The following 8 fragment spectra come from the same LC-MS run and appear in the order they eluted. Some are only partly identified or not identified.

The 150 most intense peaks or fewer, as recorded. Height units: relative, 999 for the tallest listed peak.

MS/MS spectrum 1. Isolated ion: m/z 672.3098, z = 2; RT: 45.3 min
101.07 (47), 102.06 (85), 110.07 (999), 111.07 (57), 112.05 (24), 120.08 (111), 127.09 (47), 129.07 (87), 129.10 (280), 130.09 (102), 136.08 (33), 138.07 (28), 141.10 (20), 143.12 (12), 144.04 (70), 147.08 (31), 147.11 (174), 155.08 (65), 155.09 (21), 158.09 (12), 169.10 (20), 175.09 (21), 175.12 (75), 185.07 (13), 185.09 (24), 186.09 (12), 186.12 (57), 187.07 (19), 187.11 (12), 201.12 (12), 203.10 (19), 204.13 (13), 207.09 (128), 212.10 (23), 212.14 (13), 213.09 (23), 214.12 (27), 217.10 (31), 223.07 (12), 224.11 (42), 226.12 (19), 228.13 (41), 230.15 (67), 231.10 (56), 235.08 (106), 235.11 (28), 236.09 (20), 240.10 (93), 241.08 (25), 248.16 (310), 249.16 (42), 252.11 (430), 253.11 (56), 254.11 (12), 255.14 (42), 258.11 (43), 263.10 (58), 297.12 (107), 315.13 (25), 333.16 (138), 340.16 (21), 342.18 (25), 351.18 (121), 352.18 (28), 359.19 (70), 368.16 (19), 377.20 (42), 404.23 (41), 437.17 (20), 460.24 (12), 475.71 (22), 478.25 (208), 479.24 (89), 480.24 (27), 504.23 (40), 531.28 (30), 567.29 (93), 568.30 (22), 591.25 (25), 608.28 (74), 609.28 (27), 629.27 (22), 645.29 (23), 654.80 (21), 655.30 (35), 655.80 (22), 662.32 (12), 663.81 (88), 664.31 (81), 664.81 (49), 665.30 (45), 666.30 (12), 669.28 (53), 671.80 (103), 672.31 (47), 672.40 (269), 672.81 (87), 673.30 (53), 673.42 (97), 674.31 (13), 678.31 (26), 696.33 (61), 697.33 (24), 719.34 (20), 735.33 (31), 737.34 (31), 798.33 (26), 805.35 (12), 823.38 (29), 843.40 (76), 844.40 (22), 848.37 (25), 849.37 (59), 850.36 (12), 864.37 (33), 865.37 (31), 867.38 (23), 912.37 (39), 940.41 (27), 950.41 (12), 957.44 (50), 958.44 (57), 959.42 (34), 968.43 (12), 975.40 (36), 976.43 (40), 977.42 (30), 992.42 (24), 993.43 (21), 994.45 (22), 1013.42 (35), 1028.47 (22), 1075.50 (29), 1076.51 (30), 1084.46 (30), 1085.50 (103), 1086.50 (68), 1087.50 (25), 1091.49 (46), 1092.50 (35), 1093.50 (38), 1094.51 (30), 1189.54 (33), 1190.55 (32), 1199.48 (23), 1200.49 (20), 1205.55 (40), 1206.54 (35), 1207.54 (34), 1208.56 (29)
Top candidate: EQGANFEYASAR picked at isotope +1 99%
Observed mass: 1342.605 Da (M+1 peak)
Ion assignments: 101.07 is imm. Q, 102.06 is a1, 120.08 is imm. F, 136.08 is imm. Y, 158.09 is y1-NH3, 175.12 is y1, 240.10 is b2-H2O, 241.08 is b2-NH3, 258.11 is b2, 297.12 is b3-H2O, 315.13 is b3, 340.16 is y6-NH3(2+), 368.16 is b4-H2O, 404.23 is y4, 567.29 is y5, 568.30 is y5+i, 629.27 is b6-H2O, 671.80 is p(2+), 672.31 is p(2+)+i, 678.31 is y6-H2O, 696.33 is y6, 697.33 is y6+i, 843.40 is y7, 844.40 is y7+i, 940.41 is y8-NH3, 957.44 is y8, 958.44 is y8+i, 992.42 is b9-H2O, 993.43 is b9-H2O+i, 1028.47 is y9, 1085.50 is y10, 1086.50 is y10+i, 1087.50 is y10+2i

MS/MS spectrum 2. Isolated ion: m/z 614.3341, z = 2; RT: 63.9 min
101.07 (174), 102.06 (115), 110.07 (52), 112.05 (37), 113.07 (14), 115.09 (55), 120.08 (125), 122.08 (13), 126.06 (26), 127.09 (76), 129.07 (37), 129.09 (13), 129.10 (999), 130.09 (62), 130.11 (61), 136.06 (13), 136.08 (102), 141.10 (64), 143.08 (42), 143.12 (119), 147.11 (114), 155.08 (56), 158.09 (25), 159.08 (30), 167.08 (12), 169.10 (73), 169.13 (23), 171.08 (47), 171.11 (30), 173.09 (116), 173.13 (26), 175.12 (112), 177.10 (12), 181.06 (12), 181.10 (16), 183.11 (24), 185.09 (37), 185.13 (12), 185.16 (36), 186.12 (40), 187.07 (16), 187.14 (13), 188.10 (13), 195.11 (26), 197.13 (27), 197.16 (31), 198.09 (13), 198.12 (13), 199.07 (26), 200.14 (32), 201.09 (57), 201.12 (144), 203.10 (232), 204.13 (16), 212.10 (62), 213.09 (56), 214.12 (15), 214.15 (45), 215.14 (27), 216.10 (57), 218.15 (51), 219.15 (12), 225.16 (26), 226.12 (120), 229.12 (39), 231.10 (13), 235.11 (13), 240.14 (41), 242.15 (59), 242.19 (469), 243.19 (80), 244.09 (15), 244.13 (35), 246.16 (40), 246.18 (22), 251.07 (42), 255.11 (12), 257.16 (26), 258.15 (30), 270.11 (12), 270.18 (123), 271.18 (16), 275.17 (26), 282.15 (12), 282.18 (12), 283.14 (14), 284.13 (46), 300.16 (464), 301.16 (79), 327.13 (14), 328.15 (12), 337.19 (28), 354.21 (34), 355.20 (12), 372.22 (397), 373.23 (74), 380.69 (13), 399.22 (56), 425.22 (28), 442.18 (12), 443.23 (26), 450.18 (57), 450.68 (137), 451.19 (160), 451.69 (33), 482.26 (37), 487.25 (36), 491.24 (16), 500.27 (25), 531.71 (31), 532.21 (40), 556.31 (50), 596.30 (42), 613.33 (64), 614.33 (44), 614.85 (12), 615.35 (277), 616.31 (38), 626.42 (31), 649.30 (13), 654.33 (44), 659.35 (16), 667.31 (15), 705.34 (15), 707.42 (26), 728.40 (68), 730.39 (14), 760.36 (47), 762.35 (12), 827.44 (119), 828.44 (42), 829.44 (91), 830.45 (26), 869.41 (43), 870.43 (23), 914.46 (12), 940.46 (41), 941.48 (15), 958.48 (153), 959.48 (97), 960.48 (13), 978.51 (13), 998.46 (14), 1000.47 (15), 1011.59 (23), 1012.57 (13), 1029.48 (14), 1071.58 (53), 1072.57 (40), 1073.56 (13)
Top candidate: (cam)-VLETLGADPQK 70%
Observed mass: 1226.654 Da
Ion assignments: 101.07 is imm. Q, 102.06 is imm. E, 129.10 is a1, 130.09 is y1-NH3, 130.11 is a1+i, 147.11 is y1, 242.15 is internal LGA, 242.19 is a2, 243.19 is a2+i, 244.09 is internal GAD, 257.16 is y2-H2O, 258.15 is y2-NH3, 270.18 is b2, 275.17 is y2, 284.13 is internal ADP, 354.21 is y3-H2O, 355.20 is y3-NH3, 372.22 is y3, 373.23 is y3+i, 399.22 is b3, 482.26 is b4-H2O, 487.25 is y4, 500.27 is b4, 614.33 is p(2+), 728.40 is y7, 829.44 is y8, 830.45 is y8+i, 958.48 is y9, 959.48 is y9+i, 960.48 is y9+2i

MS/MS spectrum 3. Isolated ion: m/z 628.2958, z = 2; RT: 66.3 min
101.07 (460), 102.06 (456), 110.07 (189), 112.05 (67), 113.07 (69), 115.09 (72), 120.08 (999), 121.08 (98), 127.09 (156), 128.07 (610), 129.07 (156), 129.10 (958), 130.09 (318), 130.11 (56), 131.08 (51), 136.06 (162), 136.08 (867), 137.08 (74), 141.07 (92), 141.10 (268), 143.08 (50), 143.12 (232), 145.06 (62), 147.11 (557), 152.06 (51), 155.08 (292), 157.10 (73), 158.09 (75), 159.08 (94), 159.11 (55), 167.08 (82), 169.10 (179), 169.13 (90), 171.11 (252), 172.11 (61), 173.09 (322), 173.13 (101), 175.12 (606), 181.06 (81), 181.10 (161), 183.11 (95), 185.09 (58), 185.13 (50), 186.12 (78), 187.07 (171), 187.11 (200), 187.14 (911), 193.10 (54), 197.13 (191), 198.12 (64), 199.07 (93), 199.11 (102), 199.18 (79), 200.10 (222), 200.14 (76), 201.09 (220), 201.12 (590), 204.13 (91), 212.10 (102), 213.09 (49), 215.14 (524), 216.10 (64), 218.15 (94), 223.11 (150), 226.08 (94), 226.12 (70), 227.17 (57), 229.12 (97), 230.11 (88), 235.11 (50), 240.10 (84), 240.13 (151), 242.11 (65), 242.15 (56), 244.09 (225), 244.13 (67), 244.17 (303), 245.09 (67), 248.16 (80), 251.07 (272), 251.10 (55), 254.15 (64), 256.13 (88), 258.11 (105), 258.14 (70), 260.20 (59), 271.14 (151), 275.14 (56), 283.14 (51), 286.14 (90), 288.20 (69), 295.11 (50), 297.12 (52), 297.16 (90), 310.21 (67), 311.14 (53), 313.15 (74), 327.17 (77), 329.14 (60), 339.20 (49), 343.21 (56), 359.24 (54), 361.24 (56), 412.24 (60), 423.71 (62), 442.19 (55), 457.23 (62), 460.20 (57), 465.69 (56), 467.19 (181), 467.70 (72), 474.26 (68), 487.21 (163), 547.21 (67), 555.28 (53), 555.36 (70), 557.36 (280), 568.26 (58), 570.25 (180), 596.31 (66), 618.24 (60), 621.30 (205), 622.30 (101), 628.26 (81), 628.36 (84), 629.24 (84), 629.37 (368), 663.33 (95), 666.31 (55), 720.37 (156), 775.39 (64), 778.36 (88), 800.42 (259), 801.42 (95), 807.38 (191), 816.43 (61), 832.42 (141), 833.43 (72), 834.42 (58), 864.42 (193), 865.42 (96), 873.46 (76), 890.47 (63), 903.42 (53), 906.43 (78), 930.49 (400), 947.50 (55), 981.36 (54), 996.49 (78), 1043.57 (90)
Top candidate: ENFGSVM(ox)DAIR picked at isotope +1 85%
Observed mass: 1254.577 Da (M+1 peak)
Ion assignments: 102.06 is a1, 120.08 is imm. F, 121.08 is imm. F+i, 158.09 is y1-NH3, 175.12 is y1, 216.10 is a2, 226.08 is b2-H2O, 244.09 is b2, 245.09 is b2+i, 288.20 is y2, 359.24 is y3, 423.71 is y8-H2O(2+), 457.23 is y4-NH3, 474.26 is y4, 621.30 is y5, 622.30 is y5+i, 720.37 is y6, 800.42 is y8-CH4SO, 801.42 is y8-CH4SO+i, 864.42 is y8, 865.42 is y8+i

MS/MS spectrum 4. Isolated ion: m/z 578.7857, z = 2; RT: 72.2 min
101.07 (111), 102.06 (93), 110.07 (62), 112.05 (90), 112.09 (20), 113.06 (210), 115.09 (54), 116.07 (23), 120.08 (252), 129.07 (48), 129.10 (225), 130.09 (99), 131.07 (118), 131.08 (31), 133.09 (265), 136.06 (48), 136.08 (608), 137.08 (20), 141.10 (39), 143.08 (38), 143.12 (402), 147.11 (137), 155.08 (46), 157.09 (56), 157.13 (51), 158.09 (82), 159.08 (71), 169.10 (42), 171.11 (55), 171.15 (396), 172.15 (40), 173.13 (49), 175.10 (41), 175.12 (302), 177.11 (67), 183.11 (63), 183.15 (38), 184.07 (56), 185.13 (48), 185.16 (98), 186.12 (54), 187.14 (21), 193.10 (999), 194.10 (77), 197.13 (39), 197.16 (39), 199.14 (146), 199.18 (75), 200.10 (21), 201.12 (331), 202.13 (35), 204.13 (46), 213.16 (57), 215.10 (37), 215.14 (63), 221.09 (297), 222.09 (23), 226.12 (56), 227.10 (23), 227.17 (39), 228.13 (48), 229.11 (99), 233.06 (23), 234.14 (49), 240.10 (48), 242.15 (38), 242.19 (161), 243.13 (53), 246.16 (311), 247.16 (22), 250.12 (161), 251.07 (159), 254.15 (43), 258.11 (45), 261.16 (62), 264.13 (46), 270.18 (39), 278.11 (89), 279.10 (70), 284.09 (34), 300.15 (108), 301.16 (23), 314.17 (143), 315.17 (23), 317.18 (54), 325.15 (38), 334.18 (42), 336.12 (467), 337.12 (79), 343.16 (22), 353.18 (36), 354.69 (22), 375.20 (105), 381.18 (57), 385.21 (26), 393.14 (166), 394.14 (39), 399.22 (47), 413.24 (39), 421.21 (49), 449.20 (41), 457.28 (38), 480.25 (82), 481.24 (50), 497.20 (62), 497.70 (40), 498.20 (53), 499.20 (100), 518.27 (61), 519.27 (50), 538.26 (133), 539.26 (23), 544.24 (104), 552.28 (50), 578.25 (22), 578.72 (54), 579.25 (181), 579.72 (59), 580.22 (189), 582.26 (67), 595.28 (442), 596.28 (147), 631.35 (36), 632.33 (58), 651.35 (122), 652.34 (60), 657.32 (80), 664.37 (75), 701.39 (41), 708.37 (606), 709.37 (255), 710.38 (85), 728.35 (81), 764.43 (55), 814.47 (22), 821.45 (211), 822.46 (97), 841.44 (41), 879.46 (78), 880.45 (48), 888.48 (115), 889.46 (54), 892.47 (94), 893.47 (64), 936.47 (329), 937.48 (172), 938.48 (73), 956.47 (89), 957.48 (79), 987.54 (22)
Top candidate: GYDIIYE(cam)AR 50%
Observed mass: 1155.557 Da
Ion assignments: 112.09 is imm. R-NH3, 136.08 is imm. Y, 137.08 is imm. Y+i, 158.09 is y1-NH3, 175.12 is y1, 193.10 is a2, 194.10 is a2+i, 221.09 is b2, 222.09 is b2+i, 246.16 is y2, 247.16 is y2+i, 336.12 is b3, 337.12 is b3+i, 354.69 is y5(2+), 421.21 is a4, 449.20 is b4, 595.28 is y4, 596.28 is y4+i, 708.37 is y5, 709.37 is y5+i, 710.38 is y5+2i, 821.45 is y6, 822.46 is y6+i, 936.47 is y7, 937.48 is y7+i, 938.48 is y7+2i

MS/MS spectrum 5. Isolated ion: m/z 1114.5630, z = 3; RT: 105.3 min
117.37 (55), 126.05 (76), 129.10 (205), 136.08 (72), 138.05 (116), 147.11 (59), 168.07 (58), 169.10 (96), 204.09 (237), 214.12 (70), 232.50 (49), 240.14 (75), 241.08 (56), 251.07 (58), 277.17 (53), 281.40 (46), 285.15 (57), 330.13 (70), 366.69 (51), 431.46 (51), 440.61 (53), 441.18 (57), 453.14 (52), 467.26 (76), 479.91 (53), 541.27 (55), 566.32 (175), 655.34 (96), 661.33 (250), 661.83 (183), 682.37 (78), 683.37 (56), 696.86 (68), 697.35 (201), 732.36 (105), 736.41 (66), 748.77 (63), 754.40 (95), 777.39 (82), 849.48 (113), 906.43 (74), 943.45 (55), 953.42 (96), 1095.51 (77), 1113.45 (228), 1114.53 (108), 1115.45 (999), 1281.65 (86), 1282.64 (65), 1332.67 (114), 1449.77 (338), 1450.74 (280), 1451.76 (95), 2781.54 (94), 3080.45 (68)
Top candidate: AEEPVKVEEPAAAAAVEEAPAPAAVEEEAAPVAK picked at isotope +1 60%
Observed mass: 3340.667 Da (M+1 peak)
Ion assignments: 129.10 is y1-H2O, 147.11 is y1, 214.12 is internal AAA, 240.14 is internal PAA, 285.15 is internal AAAA, 330.13 is b3, 661.33 is b13(2+), 661.83 is b13(2+)+i, 682.37 is internal PVKVEE, 683.37 is internal PVKVEE+i, 696.86 is b14(2+), 697.35 is b14(2+)+i, 732.36 is b15(2+), 1281.65 is y13, 1282.64 is y13+i, 1449.77 is y15

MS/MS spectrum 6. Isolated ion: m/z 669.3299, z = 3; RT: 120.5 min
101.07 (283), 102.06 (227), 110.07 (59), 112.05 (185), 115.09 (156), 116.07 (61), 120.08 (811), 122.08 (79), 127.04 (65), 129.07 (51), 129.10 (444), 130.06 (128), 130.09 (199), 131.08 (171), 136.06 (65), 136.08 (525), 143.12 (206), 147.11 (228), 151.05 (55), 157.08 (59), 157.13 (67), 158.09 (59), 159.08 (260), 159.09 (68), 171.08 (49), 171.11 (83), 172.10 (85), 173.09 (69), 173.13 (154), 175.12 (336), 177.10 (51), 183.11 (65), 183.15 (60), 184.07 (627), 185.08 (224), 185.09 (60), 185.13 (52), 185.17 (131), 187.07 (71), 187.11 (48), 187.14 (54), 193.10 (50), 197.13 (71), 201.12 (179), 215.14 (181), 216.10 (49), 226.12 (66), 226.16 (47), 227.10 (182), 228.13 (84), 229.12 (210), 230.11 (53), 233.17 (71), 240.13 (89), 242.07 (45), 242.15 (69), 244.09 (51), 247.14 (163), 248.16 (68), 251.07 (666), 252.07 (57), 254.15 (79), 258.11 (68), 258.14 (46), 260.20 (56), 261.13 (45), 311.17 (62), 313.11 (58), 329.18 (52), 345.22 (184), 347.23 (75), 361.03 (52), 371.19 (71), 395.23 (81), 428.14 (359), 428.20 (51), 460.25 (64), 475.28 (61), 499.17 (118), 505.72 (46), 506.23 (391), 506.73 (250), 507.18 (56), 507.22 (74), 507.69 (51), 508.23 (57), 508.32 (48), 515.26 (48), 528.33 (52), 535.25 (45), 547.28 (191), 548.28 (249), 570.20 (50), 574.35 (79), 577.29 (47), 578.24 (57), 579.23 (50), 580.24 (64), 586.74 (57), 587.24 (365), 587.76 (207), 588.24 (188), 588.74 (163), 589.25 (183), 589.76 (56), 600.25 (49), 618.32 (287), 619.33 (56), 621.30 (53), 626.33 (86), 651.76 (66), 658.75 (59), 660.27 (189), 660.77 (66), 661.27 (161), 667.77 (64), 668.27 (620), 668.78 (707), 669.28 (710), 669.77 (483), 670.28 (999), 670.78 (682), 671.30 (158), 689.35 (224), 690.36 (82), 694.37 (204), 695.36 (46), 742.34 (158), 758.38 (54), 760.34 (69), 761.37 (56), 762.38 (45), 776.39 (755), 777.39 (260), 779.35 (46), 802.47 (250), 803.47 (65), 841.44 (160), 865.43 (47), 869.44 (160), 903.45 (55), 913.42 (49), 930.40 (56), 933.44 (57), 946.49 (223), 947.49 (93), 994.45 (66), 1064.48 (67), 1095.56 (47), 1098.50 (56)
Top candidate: SATGTAEAALDAGISAASDAVR picked at isotope +1 99%
Observed mass: 2004.968 Da (M+1 peak)
Ion assignments: 102.06 is imm. E, 131.08 is a2, 158.09 is y1-NH3, 159.08 is b2, 175.12 is y1, 230.11 is internal ATG, 242.15 is internal AGI, 244.09 is internal DAG, 329.18 is internal AGIS, 345.22 is y3, 371.19 is internal AALD, 460.25 is y4, 547.28 is y5, 548.28 is y5+i, 618.32 is y6, 619.33 is y6+i, 671.30 is b8-H2O, 689.35 is y7, 690.36 is y7+i, 694.37 is y15(2+), 742.34 is b9-H2O, 758.38 is y8-H2O, 760.34 is b9, 776.39 is y8, 777.39 is y8+i, 946.49 is y10, 947.49 is y10+i, 1098.50 is b13-H2O

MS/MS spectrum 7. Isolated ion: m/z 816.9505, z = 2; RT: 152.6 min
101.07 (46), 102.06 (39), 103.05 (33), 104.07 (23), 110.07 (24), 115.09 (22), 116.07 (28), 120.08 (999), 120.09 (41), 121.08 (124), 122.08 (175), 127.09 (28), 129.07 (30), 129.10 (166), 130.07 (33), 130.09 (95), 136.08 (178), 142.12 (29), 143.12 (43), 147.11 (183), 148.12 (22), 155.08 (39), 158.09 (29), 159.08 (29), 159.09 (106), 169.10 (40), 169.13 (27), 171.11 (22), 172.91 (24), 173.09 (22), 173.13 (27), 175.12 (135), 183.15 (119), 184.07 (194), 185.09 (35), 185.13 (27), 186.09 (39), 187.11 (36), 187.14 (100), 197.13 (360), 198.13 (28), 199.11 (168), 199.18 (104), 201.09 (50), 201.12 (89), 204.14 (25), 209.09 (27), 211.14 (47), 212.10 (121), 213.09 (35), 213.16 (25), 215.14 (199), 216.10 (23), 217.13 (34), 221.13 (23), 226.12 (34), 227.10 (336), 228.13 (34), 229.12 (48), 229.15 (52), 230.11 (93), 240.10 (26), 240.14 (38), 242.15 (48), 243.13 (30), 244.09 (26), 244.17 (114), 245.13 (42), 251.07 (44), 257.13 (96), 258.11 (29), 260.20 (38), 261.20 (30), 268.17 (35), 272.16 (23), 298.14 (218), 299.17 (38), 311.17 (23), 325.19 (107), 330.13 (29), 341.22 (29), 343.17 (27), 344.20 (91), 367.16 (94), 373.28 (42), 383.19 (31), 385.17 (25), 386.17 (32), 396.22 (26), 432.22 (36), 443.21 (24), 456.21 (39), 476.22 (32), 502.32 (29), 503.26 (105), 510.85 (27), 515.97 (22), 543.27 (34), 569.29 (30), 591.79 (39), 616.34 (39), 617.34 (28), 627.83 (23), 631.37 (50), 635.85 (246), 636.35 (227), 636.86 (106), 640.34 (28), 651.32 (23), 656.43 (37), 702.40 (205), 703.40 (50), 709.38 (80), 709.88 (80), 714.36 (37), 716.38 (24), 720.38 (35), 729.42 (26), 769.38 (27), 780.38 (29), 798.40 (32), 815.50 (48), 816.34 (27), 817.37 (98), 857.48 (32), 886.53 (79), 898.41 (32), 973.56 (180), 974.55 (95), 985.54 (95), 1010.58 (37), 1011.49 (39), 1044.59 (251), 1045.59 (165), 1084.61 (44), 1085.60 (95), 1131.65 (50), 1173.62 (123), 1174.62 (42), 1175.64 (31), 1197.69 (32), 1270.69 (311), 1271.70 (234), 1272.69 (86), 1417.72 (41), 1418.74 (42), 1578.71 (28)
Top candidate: ITFPEASAIAEELLK picked at isotope +1 99%
Observed mass: 1631.886 Da (M+1 peak)
Ion assignments: 102.06 is imm. E, 120.08 is imm. F, 121.08 is imm. F+i, 129.10 is y1-H2O, 130.09 is y1-NH3, 147.11 is y1, 148.12 is y1+i, 159.08 is internal AS, 173.09 is internal EA-CO, 185.13 is internal AI, 187.14 is a2, 197.13 is b2-H2O, 198.13 is b2-H2O+i, 199.11 is internal PE-CO, 201.09 is internal EA, 209.09 is internal PE-H2O, 212.10 is internal ASA-H2O, 215.14 is b2, 217.13 is internal FP-CO, 227.10 is internal PE, 230.11 is internal ASA, 243.13 is internal EL, 245.13 is internal FP, 260.20 is y2, 272.16 is internal SAI, 298.14 is internal PEA, 344.20 is b3-H2O, 373.28 is y3, 385.17 is internal PEAS, 443.21 is internal IAEE, 456.21 is internal PEASA, 502.32 is y4, 569.29 is internal PEASAI, 631.37 is y5, 635.85 is y12(2+), 636.35 is y12(2+)+i, 702.40 is y6, 703.40 is y6+i, 709.38 is y13(2+), 709.88 is y13(2+)+i, 886.53 is y8, 973.56 is y9, 1044.59 is y10, 1045.59 is y10+i, 1173.62 is y11, 1174.62 is y11+i, 1175.64 is y11+2i, 1270.69 is y12, 1271.70 is y12+i, 1272.69 is y12+2i

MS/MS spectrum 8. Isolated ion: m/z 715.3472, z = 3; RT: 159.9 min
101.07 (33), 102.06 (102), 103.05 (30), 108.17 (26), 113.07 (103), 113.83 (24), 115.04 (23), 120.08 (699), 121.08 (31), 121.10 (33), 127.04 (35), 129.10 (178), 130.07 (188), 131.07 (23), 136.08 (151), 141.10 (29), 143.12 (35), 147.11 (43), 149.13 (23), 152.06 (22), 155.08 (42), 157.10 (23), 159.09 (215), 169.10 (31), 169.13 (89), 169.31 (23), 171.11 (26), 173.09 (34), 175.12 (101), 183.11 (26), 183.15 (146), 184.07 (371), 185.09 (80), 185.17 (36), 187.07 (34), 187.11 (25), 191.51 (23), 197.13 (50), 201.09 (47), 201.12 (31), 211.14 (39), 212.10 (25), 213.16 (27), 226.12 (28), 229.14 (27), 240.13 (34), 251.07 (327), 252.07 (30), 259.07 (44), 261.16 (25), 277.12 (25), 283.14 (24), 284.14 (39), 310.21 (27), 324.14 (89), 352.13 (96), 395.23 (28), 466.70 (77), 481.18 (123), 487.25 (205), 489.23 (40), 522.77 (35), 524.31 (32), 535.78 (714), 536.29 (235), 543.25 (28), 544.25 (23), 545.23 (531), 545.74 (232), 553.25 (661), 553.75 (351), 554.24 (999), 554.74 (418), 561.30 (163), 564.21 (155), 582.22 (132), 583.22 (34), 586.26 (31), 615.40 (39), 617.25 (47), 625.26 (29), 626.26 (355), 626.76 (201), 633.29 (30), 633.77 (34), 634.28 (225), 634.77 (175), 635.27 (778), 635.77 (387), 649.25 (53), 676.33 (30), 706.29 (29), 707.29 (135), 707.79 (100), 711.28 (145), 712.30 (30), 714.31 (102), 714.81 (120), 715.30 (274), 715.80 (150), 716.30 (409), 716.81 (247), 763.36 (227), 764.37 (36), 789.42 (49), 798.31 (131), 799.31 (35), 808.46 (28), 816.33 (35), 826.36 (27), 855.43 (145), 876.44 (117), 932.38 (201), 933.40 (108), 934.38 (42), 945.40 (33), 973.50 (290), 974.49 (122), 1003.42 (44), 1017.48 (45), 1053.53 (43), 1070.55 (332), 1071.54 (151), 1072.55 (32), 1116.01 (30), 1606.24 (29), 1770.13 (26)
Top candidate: SPVPVLVDFWAPWC(cam)GPC(cam)R picked at isotope +1 30%
Observed mass: 2143.020 Da (M+1 peak)
Ion assignments: 120.08 is imm. F, 121.08 is imm. F+i, 157.10 is a2, 159.09 is imm. W, 175.12 is y1, 185.09 is b2, 466.70 is y7(2+), 489.23 is y4, 649.25 is y5, 932.38 is y7, 1003.42 is y8

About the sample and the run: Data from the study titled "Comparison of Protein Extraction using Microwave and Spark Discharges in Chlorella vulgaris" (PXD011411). The origin of the sample is Chlorella vulgaris. Recorded for this sample: material: whole cells; treatment: spark discharge; extract: pellet; time: directly processed. Enzyme used for proteolysis: trypsin. Instrument = Q Exactive; fragmentation = HCD.